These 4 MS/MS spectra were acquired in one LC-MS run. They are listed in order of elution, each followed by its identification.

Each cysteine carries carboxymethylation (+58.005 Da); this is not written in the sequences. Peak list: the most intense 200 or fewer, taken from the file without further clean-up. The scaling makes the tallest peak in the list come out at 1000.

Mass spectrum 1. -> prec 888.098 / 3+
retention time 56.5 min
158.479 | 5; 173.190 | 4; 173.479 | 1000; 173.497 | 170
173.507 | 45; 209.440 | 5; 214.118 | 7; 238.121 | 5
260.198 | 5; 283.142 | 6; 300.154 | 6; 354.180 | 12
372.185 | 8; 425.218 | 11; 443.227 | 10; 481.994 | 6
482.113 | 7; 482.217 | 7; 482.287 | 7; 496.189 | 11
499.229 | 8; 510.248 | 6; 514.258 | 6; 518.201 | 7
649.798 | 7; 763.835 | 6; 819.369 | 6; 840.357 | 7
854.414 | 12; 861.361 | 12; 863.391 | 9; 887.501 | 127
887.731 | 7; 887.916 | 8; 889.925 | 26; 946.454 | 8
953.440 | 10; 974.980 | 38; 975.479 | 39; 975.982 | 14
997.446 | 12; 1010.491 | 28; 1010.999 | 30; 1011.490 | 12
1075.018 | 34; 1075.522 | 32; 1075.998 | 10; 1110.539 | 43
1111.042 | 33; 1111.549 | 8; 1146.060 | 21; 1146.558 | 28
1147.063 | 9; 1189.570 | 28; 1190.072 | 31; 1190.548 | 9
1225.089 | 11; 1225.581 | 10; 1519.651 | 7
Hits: {"AAAASAAEAGIATTGTEGERDSDDALLK": "fairly high, 90%"}
Elemental formula: C108H180N32O46 | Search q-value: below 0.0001 | Precursor neutral mass: 2661.272 Da
Peak annotations: 1110.539 [y22^2+] | 975.479 [y19^2+ isotope] | 974.980 [y19^2+] | 1075.018 [y21^2+] | 1111.042 [y22^2+ isotope] | 1075.522 [y21^2+ isotope] | 1190.072 [y24^2+ isotope] | 1010.999 [y20^2+ isotope] | 1189.570 [y24^2+] | 1010.491 [y20^2+] | 1146.558 [y23^2+ isotope] | 889.925 [y17^2+] | 1146.060 [y23^2+] | 975.982 [y19^2+ 2nd isotope] | 354.180 [b5-H2O] | 854.414 [y16^2+] | 1225.089 [y25^2+] | 425.218 [b6-H2O] | 443.227 [b6] | 1225.581 [y25^2+ isotope] | 1147.063 [y23^2+ 2nd isotope] | 1111.549 [y22^2+ 2nd isotope] | 946.454 [y18^2+] | 372.185 [b5] | 214.118 [b3] | 514.258 [b7] | 260.198 [y2]

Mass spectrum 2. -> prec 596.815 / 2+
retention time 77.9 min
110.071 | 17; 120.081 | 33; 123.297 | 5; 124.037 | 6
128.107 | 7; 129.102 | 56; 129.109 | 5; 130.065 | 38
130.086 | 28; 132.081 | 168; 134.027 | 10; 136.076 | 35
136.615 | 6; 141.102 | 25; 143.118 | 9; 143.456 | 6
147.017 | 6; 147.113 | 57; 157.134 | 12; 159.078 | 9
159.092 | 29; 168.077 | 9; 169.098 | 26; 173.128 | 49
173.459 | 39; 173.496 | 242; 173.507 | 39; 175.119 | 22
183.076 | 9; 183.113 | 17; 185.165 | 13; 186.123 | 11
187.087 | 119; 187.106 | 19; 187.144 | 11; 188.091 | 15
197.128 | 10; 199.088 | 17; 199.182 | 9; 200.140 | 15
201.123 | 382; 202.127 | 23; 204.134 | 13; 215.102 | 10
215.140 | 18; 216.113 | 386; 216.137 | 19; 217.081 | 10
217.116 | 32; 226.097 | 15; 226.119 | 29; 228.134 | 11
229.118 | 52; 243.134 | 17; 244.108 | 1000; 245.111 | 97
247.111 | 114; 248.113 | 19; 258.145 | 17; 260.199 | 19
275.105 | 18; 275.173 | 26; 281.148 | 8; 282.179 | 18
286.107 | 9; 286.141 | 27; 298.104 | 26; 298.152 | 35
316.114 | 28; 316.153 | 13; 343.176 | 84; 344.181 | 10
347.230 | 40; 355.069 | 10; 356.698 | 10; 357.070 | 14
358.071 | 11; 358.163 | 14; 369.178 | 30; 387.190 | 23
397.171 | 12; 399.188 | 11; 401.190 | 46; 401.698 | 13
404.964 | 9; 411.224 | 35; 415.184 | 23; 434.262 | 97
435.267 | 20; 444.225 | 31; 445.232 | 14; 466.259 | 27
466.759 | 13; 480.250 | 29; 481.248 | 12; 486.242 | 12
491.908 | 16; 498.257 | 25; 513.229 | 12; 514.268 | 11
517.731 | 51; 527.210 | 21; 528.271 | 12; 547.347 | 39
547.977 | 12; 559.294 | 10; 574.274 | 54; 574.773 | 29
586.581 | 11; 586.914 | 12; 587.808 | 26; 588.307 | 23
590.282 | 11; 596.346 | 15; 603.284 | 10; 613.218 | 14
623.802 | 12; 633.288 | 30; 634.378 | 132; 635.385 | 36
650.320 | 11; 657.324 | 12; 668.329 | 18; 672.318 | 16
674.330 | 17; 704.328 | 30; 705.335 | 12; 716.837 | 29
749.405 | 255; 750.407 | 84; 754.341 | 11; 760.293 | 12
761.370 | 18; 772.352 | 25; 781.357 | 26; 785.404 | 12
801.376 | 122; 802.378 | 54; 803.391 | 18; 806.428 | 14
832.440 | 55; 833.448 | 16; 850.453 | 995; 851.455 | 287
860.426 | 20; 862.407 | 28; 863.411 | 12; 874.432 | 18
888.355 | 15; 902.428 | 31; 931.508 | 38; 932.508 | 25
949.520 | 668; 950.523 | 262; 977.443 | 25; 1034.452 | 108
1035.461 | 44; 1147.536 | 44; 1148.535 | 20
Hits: {"GWVTDSISSLK": "high, 99%"}
Elemental formula: C53H85N13O18 | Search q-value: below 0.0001 | Precursor neutral mass: 1191.615 Da
Peak annotations: 244.108 [b2] | 850.453 [y8] | 949.520 [y9] | 216.113 [a2] | 201.123 [int(VT)] | 851.455 [y8 isotope] | 950.523 [y9 isotope] | 749.405 [y7] | 634.378 [y6] | 434.262 [y4] | 245.111 [b2 isotope] | 750.407 [y7 isotope] | 343.176 [b3] | 147.113 [y1] | 129.102 [y1-H2O] | 832.440 [y8-H2O] | 173.128 [int(VT-CO)] | 347.230 [y3] | 547.347 [y5] | 931.508 [y9-H2O] | 635.385 [y6 isotope] | 217.116 [a2 isotope] | 444.225 [b4] | 159.092 [imm. W] | 130.086 [y1-NH3] | 466.259 [y9-H2O^2+] | 587.808 [p-H2O^2+] | 932.508 [y9-H2O isotope] | 588.307 [p-H2O^2+ isotope] | 202.127 [int(VT) isotope] | 435.267 [y4 isotope] | 260.199 [y2] | 183.113 [int(VT-H2O)] | 833.448 [y8-H2O isotope] | 226.097 [b2-H2O] | 445.232 [b4 isotope] | 466.759 [y9-H2O^2+ isotope] | 316.153 [int(VTD)] | 344.181 [b3 isotope] | 559.294 [y10-H2O^2+] | 217.081 [int(TD)]

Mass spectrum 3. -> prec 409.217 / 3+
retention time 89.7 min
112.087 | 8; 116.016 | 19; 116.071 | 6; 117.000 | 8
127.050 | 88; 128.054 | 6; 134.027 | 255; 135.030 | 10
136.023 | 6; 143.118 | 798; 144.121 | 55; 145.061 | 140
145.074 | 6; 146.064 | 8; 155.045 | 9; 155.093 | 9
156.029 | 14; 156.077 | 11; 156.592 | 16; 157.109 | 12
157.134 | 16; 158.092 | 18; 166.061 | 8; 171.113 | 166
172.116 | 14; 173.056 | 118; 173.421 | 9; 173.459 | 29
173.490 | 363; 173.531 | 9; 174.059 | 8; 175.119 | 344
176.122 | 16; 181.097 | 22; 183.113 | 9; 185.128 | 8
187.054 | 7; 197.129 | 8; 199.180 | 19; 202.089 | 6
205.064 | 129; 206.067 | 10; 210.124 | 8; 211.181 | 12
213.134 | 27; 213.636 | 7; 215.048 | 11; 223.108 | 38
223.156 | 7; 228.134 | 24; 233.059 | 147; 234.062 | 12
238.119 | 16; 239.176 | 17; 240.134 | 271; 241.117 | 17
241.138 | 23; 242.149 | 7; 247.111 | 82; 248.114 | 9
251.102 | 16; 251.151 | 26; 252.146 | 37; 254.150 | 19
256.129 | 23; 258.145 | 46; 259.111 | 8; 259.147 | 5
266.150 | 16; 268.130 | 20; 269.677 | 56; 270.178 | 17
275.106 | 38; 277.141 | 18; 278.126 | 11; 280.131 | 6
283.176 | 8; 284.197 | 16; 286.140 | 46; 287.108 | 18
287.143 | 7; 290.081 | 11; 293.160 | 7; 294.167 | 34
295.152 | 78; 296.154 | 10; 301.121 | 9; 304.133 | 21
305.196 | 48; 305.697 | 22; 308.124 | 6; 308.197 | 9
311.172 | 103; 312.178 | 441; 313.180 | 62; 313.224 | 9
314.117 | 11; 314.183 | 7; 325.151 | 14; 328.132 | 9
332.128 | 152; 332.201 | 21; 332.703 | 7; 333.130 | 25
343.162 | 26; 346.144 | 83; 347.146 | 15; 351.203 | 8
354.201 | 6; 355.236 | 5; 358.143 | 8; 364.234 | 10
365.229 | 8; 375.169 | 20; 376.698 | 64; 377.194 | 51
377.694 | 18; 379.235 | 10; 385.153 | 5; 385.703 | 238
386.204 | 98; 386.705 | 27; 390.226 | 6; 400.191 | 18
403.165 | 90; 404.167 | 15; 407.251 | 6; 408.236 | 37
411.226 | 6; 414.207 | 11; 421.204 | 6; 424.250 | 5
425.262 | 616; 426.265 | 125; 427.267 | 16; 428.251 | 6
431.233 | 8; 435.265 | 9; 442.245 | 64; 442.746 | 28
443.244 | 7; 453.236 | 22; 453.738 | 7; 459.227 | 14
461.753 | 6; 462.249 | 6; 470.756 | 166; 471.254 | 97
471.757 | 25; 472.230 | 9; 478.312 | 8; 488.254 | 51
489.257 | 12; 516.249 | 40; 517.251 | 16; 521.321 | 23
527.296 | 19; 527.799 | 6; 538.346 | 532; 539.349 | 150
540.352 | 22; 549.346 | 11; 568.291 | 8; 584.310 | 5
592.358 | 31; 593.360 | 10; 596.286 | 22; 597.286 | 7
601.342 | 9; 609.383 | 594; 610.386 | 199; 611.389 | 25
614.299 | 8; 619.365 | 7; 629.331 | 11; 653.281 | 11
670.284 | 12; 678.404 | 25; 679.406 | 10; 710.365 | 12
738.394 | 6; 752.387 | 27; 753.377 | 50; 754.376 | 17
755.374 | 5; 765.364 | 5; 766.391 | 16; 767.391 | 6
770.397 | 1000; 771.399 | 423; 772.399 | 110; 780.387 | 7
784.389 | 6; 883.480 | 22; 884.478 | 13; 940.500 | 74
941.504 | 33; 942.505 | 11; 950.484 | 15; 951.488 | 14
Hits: {"DGLGLCALIHR": "high, 99%"}
Elemental formula: C52H88N16O16S | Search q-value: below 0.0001 | Precursor neutral mass: 1224.629 Da
Peak annotations: 770.397 [y6] | 143.118 [int(GL-CO)] | 425.262 [y3] | 609.383 [y5] | 538.346 [y4] | 312.178 [y2] | 771.399 [y6 isotope] | 175.119 [y1] | 385.703 [y6^2+] | 610.386 [y5 isotope] | 171.113 [int(GL)] | 470.756 [y8^2+] | 332.128 [int(GLC)] | 539.349 [y4 isotope] | 233.059 [int(CA)] | 145.061 [a2] | 205.064 [int(CA-CO)] | 426.265 [y3 isotope] | 173.056 [b2] | 772.399 [y6 2nd isotope] | 386.204 [y6^2+ isotope] | 471.254 [y8^2+ isotope] | 403.165 [int(GLCA)] | 346.144 [int(LCA)] | 247.111 [int(LC-CO)] | 295.152 [y2-NH3] | 940.500 [y8] | 442.245 [y7^2+] | 313.180 [y2 isotope] | 269.677 [y4^2+] | 144.121 [int(GL-CO) isotope] | 753.377 [y6-NH3] | 305.196 [y5^2+] | 258.145 [a3] | 286.140 [b3] | 275.106 [int(LC)] | 294.167 [y2-H2O] | 941.504 [y8 isotope] | 592.358 [y5-NH3] | 442.746 [y7^2+ isotope] | 213.134 [y3^2+] | 386.705 [y6^2+ 2nd isotope] | 343.162 [b4] | 251.151 [int(IH)] | 333.130 [int(GLC) isotope] | 611.389 [y5 2nd isotope] | 471.757 [y8^2+ 2nd isotope] | 228.134 [int(GLG)] | 521.321 [y4-NH3] | 883.480 [y7] | 540.352 [y4 2nd isotope] | 305.697 [y5^2+ isotope] | 268.130 [b3-H2O] | 527.296 [y9^2+] | 158.092 [y1-NH3] | 270.178 [y4^2+ isotope] | 754.376 [y6-NH3 isotope] | 157.134 [int(AL-CO)] | 284.197 [int(LGL)] | 427.267 [y3 2nd isotope] | 176.122 [y1 isotope] | 156.592 [y2^2+] | 404.167 [int(GLCA) isotope] | 347.146 [int(LCA) isotope] | 325.151 [b4-H2O] | 459.227 [int(LCAL)] | 172.116 [int(GL) isotope] | 884.478 [y7 isotope] | 234.062 [int(CA) isotope] | 670.284 [b7-H2O] | 157.109 [y1-H2O] | 942.505 [y8 2nd isotope] | 296.154 [y2-NH3 isotope] | 206.067 [int(CA-CO) isotope] | 364.234 [int(LIH)] | 593.360 [y5-NH3 isotope] | 155.045 [b2-H2O] | 248.114 [int(LC-CO) isotope] | 112.087 [imm. R-NH3] | 146.064 [a2 isotope] | 185.128 [int(AL)] | 443.244 [y7^2+ 2nd isotope] | 287.143 [b3 isotope] | 314.183 [y2 2nd isotope] | 213.636 [y3^2+ isotope] | 223.156 [int(IH-CO)] | 527.799 [y9^2+ isotope] | 407.251 [y3-H2O] | 259.147 [a3 isotope] | 755.374 [y6-NH3 2nd isotope]

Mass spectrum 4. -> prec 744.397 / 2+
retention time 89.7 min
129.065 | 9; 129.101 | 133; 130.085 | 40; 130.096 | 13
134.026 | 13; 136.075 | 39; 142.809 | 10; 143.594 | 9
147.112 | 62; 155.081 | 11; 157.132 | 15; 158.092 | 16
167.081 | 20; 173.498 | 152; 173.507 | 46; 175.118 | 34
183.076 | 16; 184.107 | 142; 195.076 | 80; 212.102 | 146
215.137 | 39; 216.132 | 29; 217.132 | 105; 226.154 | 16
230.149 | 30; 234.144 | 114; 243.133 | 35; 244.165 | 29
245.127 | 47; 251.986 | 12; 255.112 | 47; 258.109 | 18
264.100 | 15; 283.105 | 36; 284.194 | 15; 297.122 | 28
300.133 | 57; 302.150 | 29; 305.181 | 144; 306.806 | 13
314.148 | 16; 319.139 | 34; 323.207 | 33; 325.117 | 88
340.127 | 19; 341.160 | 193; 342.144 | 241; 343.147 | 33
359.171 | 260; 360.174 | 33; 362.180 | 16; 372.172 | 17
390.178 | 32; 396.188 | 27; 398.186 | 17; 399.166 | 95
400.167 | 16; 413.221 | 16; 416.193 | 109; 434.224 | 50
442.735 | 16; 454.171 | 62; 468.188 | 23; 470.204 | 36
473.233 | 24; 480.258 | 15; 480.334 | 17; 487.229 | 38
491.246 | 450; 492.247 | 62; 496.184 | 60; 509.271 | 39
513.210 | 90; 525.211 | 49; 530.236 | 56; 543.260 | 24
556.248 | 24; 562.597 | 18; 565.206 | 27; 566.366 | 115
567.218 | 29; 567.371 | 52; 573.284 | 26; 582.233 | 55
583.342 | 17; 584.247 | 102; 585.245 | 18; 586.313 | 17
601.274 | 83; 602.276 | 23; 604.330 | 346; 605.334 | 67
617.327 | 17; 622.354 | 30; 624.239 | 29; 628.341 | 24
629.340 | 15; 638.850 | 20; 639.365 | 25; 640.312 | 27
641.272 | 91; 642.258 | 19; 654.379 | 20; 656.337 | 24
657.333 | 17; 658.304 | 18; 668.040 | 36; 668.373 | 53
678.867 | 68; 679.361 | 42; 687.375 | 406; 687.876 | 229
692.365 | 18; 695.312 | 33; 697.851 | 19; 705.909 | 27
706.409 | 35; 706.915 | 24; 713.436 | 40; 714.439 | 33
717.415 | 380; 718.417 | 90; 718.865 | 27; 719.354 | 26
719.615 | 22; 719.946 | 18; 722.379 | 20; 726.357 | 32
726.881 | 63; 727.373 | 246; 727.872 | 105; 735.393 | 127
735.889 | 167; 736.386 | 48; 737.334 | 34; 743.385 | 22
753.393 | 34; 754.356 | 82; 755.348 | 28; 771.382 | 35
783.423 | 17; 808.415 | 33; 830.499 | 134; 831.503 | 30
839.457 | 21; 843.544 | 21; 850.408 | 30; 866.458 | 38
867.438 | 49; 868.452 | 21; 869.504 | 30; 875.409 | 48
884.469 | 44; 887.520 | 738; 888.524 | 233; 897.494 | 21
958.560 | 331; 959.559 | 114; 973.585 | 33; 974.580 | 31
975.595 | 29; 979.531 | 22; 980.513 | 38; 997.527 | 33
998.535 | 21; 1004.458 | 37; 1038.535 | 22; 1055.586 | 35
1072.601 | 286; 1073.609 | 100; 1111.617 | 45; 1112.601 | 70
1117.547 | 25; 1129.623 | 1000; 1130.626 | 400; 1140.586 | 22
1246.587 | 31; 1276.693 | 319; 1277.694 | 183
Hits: {"NPFGNAGLLLGEASK": "high, 99%"}
Elemental formula: C66H106N18O21 | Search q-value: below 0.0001 | Precursor neutral mass: 1486.779 Da
Peak annotations: 1129.623 [y12] | 887.520 [y9] | 491.246 [y5] | 687.375 [y14^2+] | 1130.626 [y12 isotope] | 717.415 [y7] | 604.330 [y6] | 958.560 [y10] | 1276.693 [y13] | 1072.601 [y11] | 359.171 [b3] | 342.144 [b3-NH3] | 888.524 [y9 isotope] | 687.876 [y14^2+ isotope] | 341.160 [b3-H2O] | 1277.694 [y13 isotope] | 735.889 [p-NH3^2+] | 212.102 [b2] | 305.181 [y3] | 184.107 [a2] | 830.499 [y8] | 129.101 [y1-H2O] | 735.393 [p-H2O^2+] | 234.144 [y2] | 959.559 [y10 isotope] | 416.193 [b4] | 217.132 [int(PF-CO)] | 584.247 [b6-NH3] | 1073.609 [y11 isotope] | 399.166 [b4-NH3] | 641.272 [b7-NH3] | 513.210 [b5-NH3] | 718.417 [y7 isotope] | 601.274 [b6] | 754.356 [b8-NH3] | 195.076 [b2-NH3] | 1112.601 [y12-NH3] | 678.867 [y14-NH3^2+] | 605.334 [y6 isotope] | 492.247 [y5 isotope] | 147.112 [y1] | 300.133 [int(GNAG)] | 530.236 [b5] | 434.224 [y4] | 867.438 [b9-NH3] | 736.386 [p-NH3^2+ isotope] | 245.127 [int(PF)] | 1111.617 [y12-H2O] | 884.469 [b9] | 130.085 [y1-NH3] | 866.458 [b9-H2O] | 487.229 [int(PFGNA)] | 980.513 [b10-NH3] | 1055.586 [y11-NH3] | 771.382 [b8] | 319.139 [int(FGN)] | 360.174 [b3 isotope] | 343.147 [b3-NH3 isotope] | 390.178 [int(FGNA)] | 869.504 [y9-H2O] | 831.503 [y8 isotope] | 302.150 [int(PFG)] | 216.132 [y2-H2O] | 473.233 [y5-H2O] | 602.276 [b6 isotope] | 743.385 [a8] | 979.531 [b10-H2O] | 638.850 [y13^2+] | 585.245 [b6-NH3 isotope] | 258.109 [int(GEA)] | 398.186 [b4-H2O] | 586.313 [y6-H2O] | 400.167 [b4-NH3 isotope] | 129.065 [int(AG)]

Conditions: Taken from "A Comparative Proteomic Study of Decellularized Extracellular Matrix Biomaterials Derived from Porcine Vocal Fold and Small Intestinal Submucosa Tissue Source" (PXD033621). Organism: Sus scrofa. The sample: material: vocal fold; treatment: native (not decellularized). The proteins underwent trypsin digestion. Instrument = Orbitrap Fusion.